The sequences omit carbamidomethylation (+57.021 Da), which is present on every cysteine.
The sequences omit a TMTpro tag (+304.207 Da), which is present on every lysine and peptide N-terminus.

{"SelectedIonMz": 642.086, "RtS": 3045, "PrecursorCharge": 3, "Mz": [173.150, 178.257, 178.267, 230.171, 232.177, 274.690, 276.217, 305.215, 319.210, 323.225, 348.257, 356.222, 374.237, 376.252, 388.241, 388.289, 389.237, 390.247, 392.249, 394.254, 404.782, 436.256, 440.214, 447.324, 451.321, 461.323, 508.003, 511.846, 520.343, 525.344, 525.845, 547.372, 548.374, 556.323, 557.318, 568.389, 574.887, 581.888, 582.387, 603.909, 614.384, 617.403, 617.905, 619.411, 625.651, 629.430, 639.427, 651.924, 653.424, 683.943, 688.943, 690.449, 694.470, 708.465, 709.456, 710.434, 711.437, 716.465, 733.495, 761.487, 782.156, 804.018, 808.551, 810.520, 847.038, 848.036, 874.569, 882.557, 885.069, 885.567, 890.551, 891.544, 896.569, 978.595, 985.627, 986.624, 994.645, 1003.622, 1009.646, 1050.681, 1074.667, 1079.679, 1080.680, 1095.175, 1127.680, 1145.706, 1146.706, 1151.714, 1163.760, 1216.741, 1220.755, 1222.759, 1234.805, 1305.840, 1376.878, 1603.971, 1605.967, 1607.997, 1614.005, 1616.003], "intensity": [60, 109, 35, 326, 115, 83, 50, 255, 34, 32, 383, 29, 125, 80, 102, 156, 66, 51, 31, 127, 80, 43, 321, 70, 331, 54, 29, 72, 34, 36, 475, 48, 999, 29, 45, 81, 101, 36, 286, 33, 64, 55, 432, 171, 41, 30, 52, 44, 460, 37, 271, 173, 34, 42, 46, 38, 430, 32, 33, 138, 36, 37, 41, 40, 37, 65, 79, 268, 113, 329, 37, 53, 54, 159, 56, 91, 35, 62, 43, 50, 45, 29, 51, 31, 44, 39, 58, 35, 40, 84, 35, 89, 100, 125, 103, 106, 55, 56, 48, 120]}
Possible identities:
  AKLELAAAPK | firm, 99%
Modifications: only the fixed ones | Formula: C70[13C]21H157N15[15N]6O22 | Theoretical neutral mass: 1923.2339 Da | Matched intensity: 47% | Bonds covered: 9 of 9 | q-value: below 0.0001 | Source protein: Titin (Ttn, A2ASS6) | Position in protein: 14781-14790 | Measured neutral mass: 1923.236 Da | Order not shown by the fragments: none
Peak annotations:
  274.690 y2(2+)
  305.215 whole tag
  348.257 a1
  376.252 b1
  404.782 b2(2+)
  451.321 y1
  461.323 b3(2+)
  525.845 b4(2+)
  548.374 y2
  582.387 b5(2+)
  617.905 b6(2+)
  619.411 y3
  653.424 b7(2+)
  688.943 b8(2+)
  690.449 y4
  761.487 y5
  808.551 b2
  874.569 y6
  1050.681 b4
  1163.760 b5
  1234.805 b6
  1305.840 b7
  1376.878 b8

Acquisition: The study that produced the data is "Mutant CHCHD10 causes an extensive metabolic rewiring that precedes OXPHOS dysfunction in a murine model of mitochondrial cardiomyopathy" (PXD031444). Material from Mus musculus was analysed. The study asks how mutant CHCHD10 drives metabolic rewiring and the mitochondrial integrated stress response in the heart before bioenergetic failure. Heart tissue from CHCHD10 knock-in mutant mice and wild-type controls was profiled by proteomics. Sample details: material: heart. Protein cleavage by trypsin. MS instrument: Orbitrap Fusion Lumos | fragmentation: HCD.